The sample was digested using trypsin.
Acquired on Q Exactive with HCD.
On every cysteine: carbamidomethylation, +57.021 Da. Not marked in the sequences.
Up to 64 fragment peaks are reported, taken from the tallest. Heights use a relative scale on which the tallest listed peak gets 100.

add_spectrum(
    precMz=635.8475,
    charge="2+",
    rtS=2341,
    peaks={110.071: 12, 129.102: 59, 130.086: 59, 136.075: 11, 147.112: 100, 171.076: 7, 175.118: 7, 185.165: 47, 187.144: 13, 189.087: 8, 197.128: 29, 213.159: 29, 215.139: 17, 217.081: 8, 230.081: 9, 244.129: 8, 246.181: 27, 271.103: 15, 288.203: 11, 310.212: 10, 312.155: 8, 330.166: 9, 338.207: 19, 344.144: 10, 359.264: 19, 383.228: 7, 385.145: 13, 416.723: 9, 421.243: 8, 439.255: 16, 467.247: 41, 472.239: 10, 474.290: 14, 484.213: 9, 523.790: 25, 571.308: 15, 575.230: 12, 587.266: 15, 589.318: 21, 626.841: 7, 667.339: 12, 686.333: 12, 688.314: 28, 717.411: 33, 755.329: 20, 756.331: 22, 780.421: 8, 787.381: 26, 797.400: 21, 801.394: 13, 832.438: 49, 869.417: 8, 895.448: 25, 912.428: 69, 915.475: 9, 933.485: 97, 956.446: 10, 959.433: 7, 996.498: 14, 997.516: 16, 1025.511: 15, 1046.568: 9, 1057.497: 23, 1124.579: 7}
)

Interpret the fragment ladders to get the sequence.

The precursor ion (m/z 635.8475, charge 2+) has a neutral mass of 1269.680 Da.

The y series is read from the C-terminus and starts from water plus a proton (19.018):
y1 147.112: +128.094 = K
y2 246.181: +99.069 = V
y3 359.264: +113.083 = L/I
y4 474.290: +115.026 = D
y5 589.318: +115.028 = D
y6 717.411: +128.093 = K
y7 832.438: +115.027 = D
y8 933.485: +101.047 = T
y9 1046.568: +113.083 = L/I
Between the last y ion and the whole peptide (MH+): 224.12 = an open gap

b-ion ladder, read starting at the N-terminus, from a single proton (1.007):
b? 338.207: +337.200 = an open gap
b? 439.255: +101.048 = T
b? 797.400: +358.145 = an open gap
b? 912.428: +115.028 = D
b? 1025.511: +113.083 = L/I
b? 1124.579: +99.068 = V
Remaining mass between the last b ion and MH+ - H2O: 128.10 = K

Together the steps give [224.12]LTDKDDLVK, with each open stretch written as its mass. L stands for leucine or isoleucine, which have the same mass.

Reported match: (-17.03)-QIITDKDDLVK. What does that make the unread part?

The gap of 224.12 is (-17.03)-QI, calculated 224.116.
Total: 1269.682 Da calculated, 1269.680 Da from the precursor.

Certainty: very strong, 99%
Matched peaks: 129.102: y1-18; 130.086: y1-17; 147.112: y1; 185.165: int LV-28; 187.144: int IT-28; 189.087: int TD-28; 197.128: a2; 213.159: int LV; 215.139: int IT; 217.081: int TD; 244.129: int DK; 246.181: y2; 310.212: a3; 312.155: int ITD-18; 330.166: int ITD; 338.207: b3; 344.144: int DDL; 359.264: y3; 416.723: y7^2+; 421.243: b4-18; 439.255: b4; 467.247: y8^2+; 472.239: int KDDL; 474.290: y4; 523.790: y9^2+; 571.308: y5-18; 589.318: y5; 626.841: precursor-18^2+; 717.411: y6; 797.400: b7; 832.438: y7; 912.428: b8; 915.475: y8-18; 933.485: y8; 997.516: a9; 1025.511: b9; 1046.568: y9; 1124.579: b10